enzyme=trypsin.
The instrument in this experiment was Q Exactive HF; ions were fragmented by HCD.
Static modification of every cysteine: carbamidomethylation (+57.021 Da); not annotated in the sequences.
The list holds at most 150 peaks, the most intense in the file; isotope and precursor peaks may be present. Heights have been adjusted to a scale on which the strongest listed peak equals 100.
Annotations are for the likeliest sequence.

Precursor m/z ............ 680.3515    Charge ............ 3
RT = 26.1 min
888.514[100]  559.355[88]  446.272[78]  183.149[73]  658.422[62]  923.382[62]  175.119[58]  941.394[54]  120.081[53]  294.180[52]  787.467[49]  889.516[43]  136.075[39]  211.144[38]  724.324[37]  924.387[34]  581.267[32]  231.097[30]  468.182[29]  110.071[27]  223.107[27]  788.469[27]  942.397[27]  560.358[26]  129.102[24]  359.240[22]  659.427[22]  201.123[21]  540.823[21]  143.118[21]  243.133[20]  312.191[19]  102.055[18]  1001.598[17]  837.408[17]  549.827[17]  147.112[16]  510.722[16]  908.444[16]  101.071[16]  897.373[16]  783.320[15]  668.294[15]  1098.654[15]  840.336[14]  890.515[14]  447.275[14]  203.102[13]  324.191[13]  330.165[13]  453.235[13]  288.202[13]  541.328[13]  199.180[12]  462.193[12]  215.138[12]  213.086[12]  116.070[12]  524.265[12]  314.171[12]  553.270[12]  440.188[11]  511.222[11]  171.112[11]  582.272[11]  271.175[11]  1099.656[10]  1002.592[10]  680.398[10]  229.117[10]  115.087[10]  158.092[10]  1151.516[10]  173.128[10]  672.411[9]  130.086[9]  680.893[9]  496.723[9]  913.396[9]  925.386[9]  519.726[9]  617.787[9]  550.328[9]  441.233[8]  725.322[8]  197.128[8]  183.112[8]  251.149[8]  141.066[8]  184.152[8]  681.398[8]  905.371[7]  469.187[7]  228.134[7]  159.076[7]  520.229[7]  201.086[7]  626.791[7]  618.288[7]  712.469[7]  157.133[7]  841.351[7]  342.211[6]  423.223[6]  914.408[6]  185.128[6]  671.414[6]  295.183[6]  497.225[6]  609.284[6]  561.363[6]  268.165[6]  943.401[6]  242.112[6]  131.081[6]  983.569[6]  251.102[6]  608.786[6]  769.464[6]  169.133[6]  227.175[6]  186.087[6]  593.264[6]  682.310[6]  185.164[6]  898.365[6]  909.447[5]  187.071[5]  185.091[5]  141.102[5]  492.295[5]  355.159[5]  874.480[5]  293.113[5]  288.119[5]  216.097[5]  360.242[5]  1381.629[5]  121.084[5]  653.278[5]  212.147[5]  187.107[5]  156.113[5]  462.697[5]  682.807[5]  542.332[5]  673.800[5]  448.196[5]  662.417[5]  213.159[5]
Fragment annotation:
175.119 → y_1 +R
288.202 → y_2 +L
359.240 → y_3 +A
446.272 → y_4 +S
559.355 → y_5 +L
658.422 → y_6 +V
787.467 → y_7 +E
888.514 → y_8 +T
1001.598 → y_9 +L
1098.654 → y_10 +P
549.827 → y_10^2
468.182 → b_4
581.267 → b_5 +L
668.294 → b_6 +S
783.320 → b_7 +D
941.394 → b_9 +GT
519.726 → b_10^2 +P
626.791 → b_12^2 +LT
1381.629 → b_13 +E
158.092 → y_1-NH3
271.175 → y_2-NH3
342.211 → y_3-NH3
492.295 → y_9-H2O^2
540.823 → y_10-H2O^2
923.382 → b_9-H2O
462.193 → b_9-H2O^2
510.722 → b_10-H2O^2
617.787 → b_12-H2O^2
682.310 → b_13-H2O^2
440.188 → a_4
553.270 → a_5
913.396 → a_9
131.081 → internal GT-CO
141.066 → internal GT-H2O
157.133 → internal AL-CO
159.076 → internal GT
173.128 → internal LS-CO
183.112 → internal LS-H2O
183.149 → internal PL-CO
185.128 → internal AL
185.164 → internal VL-CO
197.128 → internal LT-H2O
201.123 → internal LS
203.102 → internal TE-CO
211.144 → internal PL
213.086 → internal TE-H2O
213.159 → internal VL
215.138 → internal LT
216.097 → internal SQ
229.117 → internal EV
231.097 → internal TE
251.149 → internal HL
294.180 → internal TPL-H2O
312.191 → internal TPL
330.165 → internal TEV
441.233 → internal PLTE
101.071 → imm Q
102.055 → imm E
110.071 → imm H
184.152 → internal PL-CO M+1
212.147 → internal PL M+1
295.183 → internal TPL-H2O M+1
360.242 → y_3 M+1
447.275 → y_4 M+1
462.697 → b_9-H2O^2 M+1
469.187 → b_4 M+1
511.222 → b_10-H2O^2 M+1
520.229 → b_10^2 M+1
541.328 → y_10-H2O^2 M+1
550.328 → y_10^2 M+1
560.358 → y_5 M+1
561.363 → y_5 M+2
582.272 → b_5 M+1
618.288 → b_12-H2O^2 M+1
659.427 → y_6 M+1
682.807 → b_13-H2O^2 M+1
788.469 → y_7 M+1
889.516 → y_8 M+1
890.515 → y_8 M+2
924.387 → b_9-H2O M+1
925.386 → b_9-H2O M+2
942.397 → b_9 M+1
943.401 → b_9 M+2
1099.656 → y_10 M+1
Top candidate: DSQHLSDGTPLTEVLSALR 0.99
Mods: none
Elemental formula: C86H143N25O32
Monoisotopic mass: 2038.0331 Da
Explained intensity: 71%